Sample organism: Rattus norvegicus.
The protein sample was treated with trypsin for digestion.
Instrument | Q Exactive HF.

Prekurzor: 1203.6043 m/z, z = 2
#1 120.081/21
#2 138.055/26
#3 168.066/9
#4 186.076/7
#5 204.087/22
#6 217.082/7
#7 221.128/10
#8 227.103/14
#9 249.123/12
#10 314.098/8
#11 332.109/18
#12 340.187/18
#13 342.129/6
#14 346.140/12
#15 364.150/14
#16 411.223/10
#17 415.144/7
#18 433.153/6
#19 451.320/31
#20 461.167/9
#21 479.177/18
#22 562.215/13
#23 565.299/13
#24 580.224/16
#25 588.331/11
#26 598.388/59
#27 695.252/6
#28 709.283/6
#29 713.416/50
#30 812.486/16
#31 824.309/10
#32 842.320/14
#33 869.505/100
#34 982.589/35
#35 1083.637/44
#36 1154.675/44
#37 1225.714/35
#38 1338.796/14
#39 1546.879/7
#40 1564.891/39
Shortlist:
1. FTDDTFDPELAATIGVDFK[TMTpro] | almost certain
Theoretical neutral mass: 2405.1963 Da | Bonds covered: 15 of 18 | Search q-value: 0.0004 | From protein: Ras-related protein Rab-18 (Rab18, Q5EB77) | Stretches of unproven order: F1-T2, F6-D7, P8-E9
Fragment matches: 120.081 [immonium F], 217.082 [int TD], 221.128 [a(2)], 227.103 [int PE], 249.123 [b(2)], 314.098 [int TDD-18], 332.109 [int TDD], 340.187 [int PEL], 342.129 [int DPE], 346.140 [b(3)-18], 364.150 [b(3)], 411.223 [int PELA], 433.153 [int TDDT], 451.320 [y(1)], 461.167 [b(4)-18], 479.177 [b(4)], 562.215 [b(5)-18], 580.224 [b(5)], 598.388 [y(2)], 709.283 [b(6)-18], 713.416 [y(3)], 812.486 [y(4)], 824.309 [b(7)-18], 842.320 [b(7)], 869.505 [y(5)], 982.589 [y(6)], 1083.637 [y(7)], 1154.675 [y(8)], 1225.714 [y(9)], 1338.796 [y(10)], 1546.879 [y(12)-18], 1564.891 [y(12)]